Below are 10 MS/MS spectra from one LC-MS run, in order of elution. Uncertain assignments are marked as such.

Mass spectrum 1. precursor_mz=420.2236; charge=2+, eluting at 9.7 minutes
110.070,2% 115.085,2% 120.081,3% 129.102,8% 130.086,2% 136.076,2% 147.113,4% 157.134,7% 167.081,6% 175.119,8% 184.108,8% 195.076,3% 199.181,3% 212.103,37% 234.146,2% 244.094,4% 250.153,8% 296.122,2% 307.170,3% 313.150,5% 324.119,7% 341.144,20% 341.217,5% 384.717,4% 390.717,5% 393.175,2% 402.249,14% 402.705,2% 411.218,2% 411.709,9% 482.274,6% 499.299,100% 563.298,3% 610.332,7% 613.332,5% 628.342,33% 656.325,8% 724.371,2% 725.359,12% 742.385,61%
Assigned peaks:
| m/z | ion |
|---|---|
| 175.12 | y1 |
| 184.11 | a2 |
| 195.08 | b2-NH3 |
| 212.10 | b2 |
| 244.09 | internal-NE |
| 250.15 | y5++ |
| 313.15 | a3 |
| 324.12 | b3-NH3 |
| 341.14 | b3 |
| 402.25 | y4 |
| 411.22 | parent-H2O++ |
| 411.71 | parent-NH3++ |
| 482.27 | y5-NH3 |
| 499.30 | y5 |
| 610.33 | y6-H2O |
| 628.34 | y6 |
| 724.37 | y7-H2O |
| 725.36 | y7-NH3 |
| 742.39 | y7 |
Best match: PNEPGGIR
ID confidence: very strong, 99%
Close rivals: none
Mass error: +3.5 ppm | Measured neutral mass: 838.433 Da | Residues whose order the peaks leave open: G5-I7

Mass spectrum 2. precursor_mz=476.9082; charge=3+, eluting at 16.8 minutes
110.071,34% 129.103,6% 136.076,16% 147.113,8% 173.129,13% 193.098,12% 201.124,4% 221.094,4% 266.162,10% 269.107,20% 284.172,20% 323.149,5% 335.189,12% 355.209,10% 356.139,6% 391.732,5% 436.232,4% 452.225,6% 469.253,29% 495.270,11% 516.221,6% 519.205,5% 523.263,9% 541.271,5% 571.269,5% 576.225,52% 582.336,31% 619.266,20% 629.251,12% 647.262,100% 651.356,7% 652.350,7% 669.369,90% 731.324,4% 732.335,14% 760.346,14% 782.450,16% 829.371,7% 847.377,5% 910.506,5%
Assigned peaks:
| m/z | ion |
|---|---|
| 110.07 | immonium H |
| 129.10 | y1-H2O |
| 136.08 | immonium Y |
| 147.11 | y1 |
| 173.13 | internal-LS-CO |
| 193.10 | internal-YG-CO |
| 201.12 | internal-LS |
| 221.09 | internal-YG |
| 266.16 | y2-H2O |
| 269.11 | b2 |
| 284.17 | y2 |
| 323.15 | internal-NAH |
| 335.19 | y6++ |
| 355.21 | y3 |
| 356.14 | b3 |
| 391.73 | y7++ |
| 436.23 | internal-LNAH |
| 452.23 | y4-NH3 |
| 469.25 | y4 |
| 519.21 | b4 |
| 576.23 | b5 |
| 582.34 | y5 |
| 619.27 | a6 |
| 629.25 | b6-H2O |
| 647.26 | b6 |
| 651.36 | y6-H2O |
| 669.37 | y6 |
| 760.35 | b7 |
| 782.45 | y7 |
| 829.37 | b8-H2O |
| 847.38 | b8 |
| 910.51 | y9 |
Best match: HMSYGALSLNAHK
ID confidence: very strong, 99%
Close rivals: none
Mass error: +3.4 ppm | Measured neutral mass: 1427.703 Da | Residues whose order the peaks leave open: H1-M2

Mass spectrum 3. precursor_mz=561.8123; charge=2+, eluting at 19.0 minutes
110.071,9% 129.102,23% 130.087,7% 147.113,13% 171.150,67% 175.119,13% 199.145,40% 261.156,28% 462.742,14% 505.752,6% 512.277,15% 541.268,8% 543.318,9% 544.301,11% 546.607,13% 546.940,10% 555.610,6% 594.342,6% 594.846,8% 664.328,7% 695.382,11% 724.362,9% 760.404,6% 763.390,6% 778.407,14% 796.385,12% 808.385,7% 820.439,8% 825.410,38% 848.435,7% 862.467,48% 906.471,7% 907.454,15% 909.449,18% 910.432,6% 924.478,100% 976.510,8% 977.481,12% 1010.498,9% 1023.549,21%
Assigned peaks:
| m/z | ion |
|---|---|
| 129.10 | y1-H2O |
| 130.09 | y1-NH3 |
| 147.11 | y1 |
| 171.15 | a2 |
| 199.15 | b2 |
| 261.16 | y2 |
| 462.74 | y8++ |
| 512.28 | y9++ |
| 724.36 | y6 |
| 808.39 | y7-NH3 |
| 825.41 | y7 |
| 862.47 | b8 |
| 906.47 | y8-H2O |
| 907.45 | y8-NH3 |
| 924.48 | y8 |
| 976.51 | b9 |
| 1023.55 | y9 |
Best match: VVVTNVIDNK with a sodium ion in place of a proton (+21.982 Da); the site is not settled
ID confidence: strong, 90%
Close rivals: none
Measured neutral mass: 1121.610 Da

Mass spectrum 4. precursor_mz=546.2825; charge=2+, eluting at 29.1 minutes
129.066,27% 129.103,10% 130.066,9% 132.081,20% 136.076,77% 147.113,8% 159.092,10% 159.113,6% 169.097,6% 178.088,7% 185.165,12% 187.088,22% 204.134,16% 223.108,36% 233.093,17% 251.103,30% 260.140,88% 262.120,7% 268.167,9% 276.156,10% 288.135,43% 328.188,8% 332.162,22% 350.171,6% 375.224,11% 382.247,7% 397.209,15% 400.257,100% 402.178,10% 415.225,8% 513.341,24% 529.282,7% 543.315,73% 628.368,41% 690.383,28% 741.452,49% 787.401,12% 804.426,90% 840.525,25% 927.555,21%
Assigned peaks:
| m/z | ion |
|---|---|
| 129.10 | y1-H2O |
| 147.11 | y1 |
| 159.09 | immonium W |
| 260.14 | a2 |
| 268.17 | internal-PAV |
| 276.16 | y2 |
| 288.14 | b2 |
| 375.22 | y3 |
| 397.21 | internal-PAVE |
| 402.18 | b3 |
| 543.32 | y5 |
| 690.38 | y6 |
| 787.40 | y7-NH3 |
| 804.43 | y7 |
Best match: TWNFPAVEK
ID confidence: very strong, 99%
Close rivals: none
Mass error: +5.2 ppm | Measured neutral mass: 1090.550 Da | Residues whose order the peaks leave open: T1-W2, P5-A6

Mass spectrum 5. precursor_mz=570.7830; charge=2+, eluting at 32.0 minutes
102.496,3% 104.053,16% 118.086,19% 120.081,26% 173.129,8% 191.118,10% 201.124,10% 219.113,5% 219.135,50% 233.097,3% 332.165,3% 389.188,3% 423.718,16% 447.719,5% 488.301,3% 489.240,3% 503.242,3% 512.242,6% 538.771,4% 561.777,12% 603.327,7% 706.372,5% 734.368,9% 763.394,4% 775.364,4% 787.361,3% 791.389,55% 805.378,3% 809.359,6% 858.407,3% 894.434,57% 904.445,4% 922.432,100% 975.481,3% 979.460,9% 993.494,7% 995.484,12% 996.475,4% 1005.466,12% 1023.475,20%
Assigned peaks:
| m/z | ion |
|---|---|
| 104.05 | immonium M |
| 118.09 | y1 |
| 120.08 | immonium F |
| 191.12 | a2 |
| 201.12 | y2-H2O |
| 219.11 | b2 |
| 219.14 | y2 |
| 233.10 | internal-MT |
| 332.17 | y3-H2O |
| 389.19 | y4-H2O |
| 488.30 | b4 |
| 503.24 | b9-H2O++ |
| 512.24 | b9++ |
| 561.78 | parent-H2O++ |
| 603.33 | b5 |
| 706.37 | a6 |
| 734.37 | b6 |
| 763.39 | a7 |
| 791.39 | b7 |
| 809.36 | y7 |
| 894.43 | a8 |
| 904.45 | y8-H2O |
| 922.43 | b8 |
| 975.48 | y9-H2O |
| 993.49 | y9 |
| 995.48 | a9 |
| 1005.47 | b9-H2O |
| 1023.48 | b9 |
Best match: FAIRDMGMTV
ID confidence: very strong, 99%
Close rivals: none
Mass error: +4.1 ppm | Measured neutral mass: 1139.551 Da | Residues whose order the peaks leave open: none

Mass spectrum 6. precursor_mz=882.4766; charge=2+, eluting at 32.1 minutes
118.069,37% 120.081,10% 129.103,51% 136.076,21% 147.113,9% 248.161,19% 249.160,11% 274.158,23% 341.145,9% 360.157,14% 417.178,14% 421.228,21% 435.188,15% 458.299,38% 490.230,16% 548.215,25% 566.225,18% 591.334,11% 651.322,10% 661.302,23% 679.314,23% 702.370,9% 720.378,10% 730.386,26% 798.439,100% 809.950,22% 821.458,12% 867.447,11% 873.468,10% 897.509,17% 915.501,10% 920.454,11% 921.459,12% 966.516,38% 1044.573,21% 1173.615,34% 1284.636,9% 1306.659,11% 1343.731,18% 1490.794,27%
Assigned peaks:
| m/z | ion |
|---|---|
| 120.08 | immonium F |
| 129.10 | y1-H2O |
| 147.11 | y1 |
| 248.16 | y2 |
| 274.16 | b2 |
| 341.15 | internal-PNE |
| 421.23 | b3 |
| 458.30 | y4 |
| 591.33 | b5 |
| 702.37 | b6-H2O |
| 720.38 | b6 |
| 798.44 | y7 |
| 867.45 | b7 |
| 873.47 | parent-H2O++ |
| 897.51 | y8 |
| 966.52 | b8 |
| 1044.57 | y9 |
| 1173.62 | y10 |
| 1306.66 | b11 |
| 1343.73 | y12 |
| 1490.79 | y13 |
Best match: MK(+14.02)FGIEFVPNEPITK
ID confidence: moderate, 80%
Close rivals: none
Measured neutral mass: 1762.939 Da

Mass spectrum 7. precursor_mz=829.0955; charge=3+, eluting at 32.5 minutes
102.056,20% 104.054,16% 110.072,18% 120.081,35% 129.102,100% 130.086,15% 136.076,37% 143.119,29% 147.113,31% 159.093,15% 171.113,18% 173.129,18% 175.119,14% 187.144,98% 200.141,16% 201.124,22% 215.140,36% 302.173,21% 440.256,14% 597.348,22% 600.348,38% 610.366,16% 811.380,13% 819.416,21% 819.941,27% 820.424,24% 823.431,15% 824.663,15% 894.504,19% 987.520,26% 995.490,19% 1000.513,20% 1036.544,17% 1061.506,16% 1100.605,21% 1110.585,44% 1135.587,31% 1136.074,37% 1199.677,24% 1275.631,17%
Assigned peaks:
| m/z | ion |
|---|---|
| 102.06 | immonium E |
| 104.05 | immonium M |
| 120.08 | immonium F |
| 129.10 | y1-H2O |
| 130.09 | y1-NH3 |
| 147.11 | y1 |
| 187.14 | a2 |
| 215.14 | b2 |
| 302.17 | b3 |
| 1110.59 | y9 |
| 1135.59 | y21++ |
| 1275.63 | b13 |
Best match: TISLAAKESMGADVSEFDLKIMK isolated at M+1
ID confidence: strong, 90%
Close rivals: none
Measured neutral mass: 2484.265 Da (M+1 peak) | Residues whose order the peaks leave open: T1-I2, L4-D13, S15-M22

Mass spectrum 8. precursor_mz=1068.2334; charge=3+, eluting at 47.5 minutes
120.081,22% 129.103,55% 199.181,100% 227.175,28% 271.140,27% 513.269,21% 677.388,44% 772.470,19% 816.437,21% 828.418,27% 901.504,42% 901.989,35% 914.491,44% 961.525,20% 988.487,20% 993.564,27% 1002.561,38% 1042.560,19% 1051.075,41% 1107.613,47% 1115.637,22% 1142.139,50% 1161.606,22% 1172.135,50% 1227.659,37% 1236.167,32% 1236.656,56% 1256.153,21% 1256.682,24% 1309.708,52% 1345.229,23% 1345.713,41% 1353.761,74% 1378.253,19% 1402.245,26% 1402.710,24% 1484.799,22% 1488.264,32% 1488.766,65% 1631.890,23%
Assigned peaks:
| m/z | ion |
|---|---|
| 120.08 | immonium F |
| 129.10 | y1-H2O |
| 199.18 | a2 |
| 227.18 | b2 |
| 513.27 | b5 |
| 677.39 | y11++ |
| 816.44 | y13++ |
| 901.50 | y15++ |
| 914.49 | y7 |
| 988.49 | b9 |
| 993.56 | y17++ |
| 1042.56 | y8 |
| 1051.08 | y18++ |
| 1107.61 | y19++ |
| 1172.14 | y20++ |
| 1227.66 | y21-NH3++ |
| 1236.17 | y21++ |
| 1309.71 | y22++ |
| 1345.23 | y23++ |
| 1353.76 | y11 |
| 1402.71 | y24++ |
| 1484.80 | y12 |
| 1488.26 | y26++ |
| 1488.77 | y26++ iso1 |
| 1631.89 | y13 |
Best match: LIGNDAFQEIDALGIFMPITKHNFQIQK isolated at M+1
ID confidence: very strong, 99%
Close rivals: none
Measured neutral mass: 3201.678 Da (M+1 peak) | Residues whose order the peaks leave open: G3-N4, A12-L13, G14-I15, P18-T20, H22-K28

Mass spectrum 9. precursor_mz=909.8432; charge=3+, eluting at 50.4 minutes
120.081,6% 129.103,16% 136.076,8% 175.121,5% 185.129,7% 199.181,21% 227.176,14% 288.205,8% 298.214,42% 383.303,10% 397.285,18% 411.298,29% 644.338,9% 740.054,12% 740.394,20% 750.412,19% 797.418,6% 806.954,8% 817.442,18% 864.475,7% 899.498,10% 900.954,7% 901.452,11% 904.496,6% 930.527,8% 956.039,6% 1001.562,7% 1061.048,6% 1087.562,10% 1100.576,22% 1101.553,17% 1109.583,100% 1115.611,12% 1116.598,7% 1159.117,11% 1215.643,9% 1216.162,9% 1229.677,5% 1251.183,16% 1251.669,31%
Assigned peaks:
| m/z | ion |
|---|---|
| 175.12 | y1 |
| 185.13 | internal-IA |
| 199.18 | a2 |
| 227.18 | b2 |
| 288.21 | y2 |
| 298.21 | b3 |
| 383.30 | a4 |
| 397.29 | internal-IALV |
| 411.30 | b4 |
| 644.34 | b12++ |
| 750.41 | b14++ |
| 797.42 | y14++ |
| 806.95 | b15++ |
| 817.44 | y7 |
| 899.50 | b17++ |
| 930.53 | y8 |
| 956.04 | b18++ |
| 1001.56 | y9 |
| 1061.05 | y19++ |
| 1100.58 | y20-H2O++ |
| 1109.58 | y20++ |
| 1115.61 | y10 |
| 1159.12 | y21++ |
| 1215.64 | y22++ |
| 1251.18 | y23++ |
Best match: IIALVPGINKDDIVINAIGETLELR and a potassium ion in place of a proton (+37.956 Da), position not fixed by the fragments
ID confidence: strong, 90%
Close rivals: none
Measured neutral mass: 2726.508 Da

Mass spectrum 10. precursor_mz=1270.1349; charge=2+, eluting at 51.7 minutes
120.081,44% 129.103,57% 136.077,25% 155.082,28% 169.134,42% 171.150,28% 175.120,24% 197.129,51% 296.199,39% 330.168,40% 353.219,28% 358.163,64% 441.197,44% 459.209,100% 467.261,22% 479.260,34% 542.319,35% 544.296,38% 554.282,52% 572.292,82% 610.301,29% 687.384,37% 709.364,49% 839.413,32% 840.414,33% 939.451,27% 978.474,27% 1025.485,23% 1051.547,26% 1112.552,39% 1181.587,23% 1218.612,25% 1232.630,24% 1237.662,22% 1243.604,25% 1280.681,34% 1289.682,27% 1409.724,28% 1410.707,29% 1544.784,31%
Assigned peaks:
| m/z | ion |
|---|---|
| 197.13 | b2-H2O |
| 296.20 | internal-PVV |
| 330.17 | b3 |
| 353.22 | internal-GPVV |
| 358.16 | internal-LDE |
| 441.20 | b4-H2O |
| 459.21 | b4 |
| 479.26 | internal-PNGPI |
| 542.32 | y5 |
| 544.30 | a5 |
| 554.28 | b5-H2O |
| 572.29 | b5 |
| 610.30 | internal-PNGPIM |
| 840.41 | b8 |
| 1181.59 | b11 |
| 1280.68 | b12 |
| 1409.72 | b13 |
Best match: TLDELPNGPIMVEWTENGPVVVE isolated at M+1
ID confidence: moderate, 80%
Close rivals: TLDELPNGPIMVEWTEN(+0.98)GPVVVE - very weak, 5%
Deamidation and a 13C precursor both add about 1 Da.
Measured neutral mass: 2538.255 Da (M+1 peak)

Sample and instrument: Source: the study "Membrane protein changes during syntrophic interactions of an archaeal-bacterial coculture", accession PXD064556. The study's record names Nitratidesulfovibrio vulgaris str. Hildenborough and Methanococcus maripaludis S2. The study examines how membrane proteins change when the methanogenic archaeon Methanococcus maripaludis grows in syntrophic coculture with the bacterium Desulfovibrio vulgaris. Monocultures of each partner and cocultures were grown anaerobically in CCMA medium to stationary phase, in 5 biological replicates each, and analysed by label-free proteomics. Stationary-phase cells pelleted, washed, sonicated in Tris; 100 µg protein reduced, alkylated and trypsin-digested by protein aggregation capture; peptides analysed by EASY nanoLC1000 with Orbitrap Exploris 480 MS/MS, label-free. Experimental condition: treatment: monoculture; material: whole cells; medium: CCMA medium, anaerobic, 37 °C; time: stationary phase. Cleavage enzyme: trypsin. The peptide ions were fragmented by HCD; the mass spectrometer was Orbitrap Exploris 480.